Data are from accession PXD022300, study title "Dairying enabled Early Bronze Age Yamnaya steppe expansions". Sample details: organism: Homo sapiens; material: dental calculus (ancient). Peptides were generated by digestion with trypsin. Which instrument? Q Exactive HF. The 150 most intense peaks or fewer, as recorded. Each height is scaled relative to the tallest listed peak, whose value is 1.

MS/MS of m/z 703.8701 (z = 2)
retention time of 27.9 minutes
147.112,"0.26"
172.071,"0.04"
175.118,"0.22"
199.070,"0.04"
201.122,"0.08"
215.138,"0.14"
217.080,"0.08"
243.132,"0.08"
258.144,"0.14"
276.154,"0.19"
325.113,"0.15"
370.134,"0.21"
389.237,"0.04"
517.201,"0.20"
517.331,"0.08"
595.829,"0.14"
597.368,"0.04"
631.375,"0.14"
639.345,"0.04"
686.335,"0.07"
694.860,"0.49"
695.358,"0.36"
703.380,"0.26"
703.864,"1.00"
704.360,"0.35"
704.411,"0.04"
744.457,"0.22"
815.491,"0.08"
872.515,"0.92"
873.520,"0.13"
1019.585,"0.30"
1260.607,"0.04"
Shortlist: {"ESGNFGAINKLEK": "99%"}
Modifications: none; Molecular formula: C61H99N17O21; Cleavages seen: 11 of 12; Residues whose order the peaks leave open: G3-N4
Interpreted peaks: 147.112 y1, 172.071 int GN, 199.070 b2-H2O, 215.138 int LE-CO, 217.080 b2, 243.132 int LE, 258.144 y2-H2O, 276.154 y2, 370.134 b4-H2O, 389.237 y3, 517.201 b5-H2O, 517.331 y4, 595.829 y11^2+, 631.375 y5, 639.345 y12^2+, 694.860 precursor-H2O^2+, 695.358 precursor-H2O^2+ M+1, 703.864 precursor^2+, 704.360 precursor^2+ M+1, 744.457 y6, 815.491 y7, 872.515 y8, 873.520 y8 M+1, 1019.585 y9, 1260.607 b12